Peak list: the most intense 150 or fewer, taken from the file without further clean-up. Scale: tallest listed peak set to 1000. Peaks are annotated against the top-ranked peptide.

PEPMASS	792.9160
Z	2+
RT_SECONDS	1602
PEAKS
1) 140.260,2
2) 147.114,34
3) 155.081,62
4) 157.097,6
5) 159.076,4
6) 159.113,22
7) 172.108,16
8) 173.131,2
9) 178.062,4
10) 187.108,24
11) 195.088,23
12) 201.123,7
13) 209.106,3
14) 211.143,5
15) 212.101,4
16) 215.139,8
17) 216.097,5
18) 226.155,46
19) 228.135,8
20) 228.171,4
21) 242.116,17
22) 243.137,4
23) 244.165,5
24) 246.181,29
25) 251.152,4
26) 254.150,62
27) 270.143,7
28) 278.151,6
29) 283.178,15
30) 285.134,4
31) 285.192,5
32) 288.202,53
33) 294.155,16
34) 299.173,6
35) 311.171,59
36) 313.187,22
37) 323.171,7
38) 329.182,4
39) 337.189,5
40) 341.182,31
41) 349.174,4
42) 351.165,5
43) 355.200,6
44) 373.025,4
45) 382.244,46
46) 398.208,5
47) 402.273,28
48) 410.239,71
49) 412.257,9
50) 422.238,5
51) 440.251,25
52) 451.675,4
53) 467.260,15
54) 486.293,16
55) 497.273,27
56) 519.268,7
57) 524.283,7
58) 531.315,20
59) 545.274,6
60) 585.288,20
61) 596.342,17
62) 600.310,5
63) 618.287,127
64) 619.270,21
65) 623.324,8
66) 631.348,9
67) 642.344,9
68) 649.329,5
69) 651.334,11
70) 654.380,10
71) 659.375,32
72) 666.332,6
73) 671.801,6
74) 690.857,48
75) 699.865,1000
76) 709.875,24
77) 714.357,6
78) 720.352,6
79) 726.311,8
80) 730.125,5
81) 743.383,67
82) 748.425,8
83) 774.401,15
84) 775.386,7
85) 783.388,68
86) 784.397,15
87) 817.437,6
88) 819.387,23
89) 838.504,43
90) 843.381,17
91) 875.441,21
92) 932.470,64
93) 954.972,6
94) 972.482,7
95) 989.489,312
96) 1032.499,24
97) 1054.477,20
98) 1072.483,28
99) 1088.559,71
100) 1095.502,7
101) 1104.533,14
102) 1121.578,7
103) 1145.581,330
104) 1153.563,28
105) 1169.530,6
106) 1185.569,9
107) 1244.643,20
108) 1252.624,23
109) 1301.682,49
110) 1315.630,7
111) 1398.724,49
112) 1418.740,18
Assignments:
ion	m/z
y1	147.114
y2	246.181
y4	402.273
y5	531.315
y6	659.375
y7	774.401
y8	875.441
y9	932.470
y10	989.489
y11	1088.559
y12	1145.581
y13	1244.643
y14	1301.682
y14^2	651.334
y15	1398.724
y15^2	699.865
y16^2	743.383
b2	187.108
b4	341.182
b5	440.251
b6	497.273
b7	596.342
y2-H2O	228.171
y6-NH3	642.344
y15-H2O^2	690.857
b4-H2O	323.171
b5-H2O	422.238
a2	159.113
a4	313.187
a5	412.257
internal PG	155.081
internal GV	157.097
internal GT	159.076
internal GGT	216.097
internal SPG	242.116
internal PGV	254.150
internal PGVG	311.171
internal PGVGV	410.239
internal PGVGVG	467.260
Proposed peptide: VSPGVGVGGTDQEGVVK
Probability: 0.99
Modifications: none; Error: +1.2 ppm; Bonds covered: 15 of 16; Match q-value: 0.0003; Order taken from the database: G14-V15

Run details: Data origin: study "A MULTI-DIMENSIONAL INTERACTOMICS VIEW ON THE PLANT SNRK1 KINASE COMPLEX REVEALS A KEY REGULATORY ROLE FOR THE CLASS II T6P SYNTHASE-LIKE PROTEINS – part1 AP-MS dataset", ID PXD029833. Sample: Arabidopsis thaliana. Proteins were subjected to digestion with trypsin.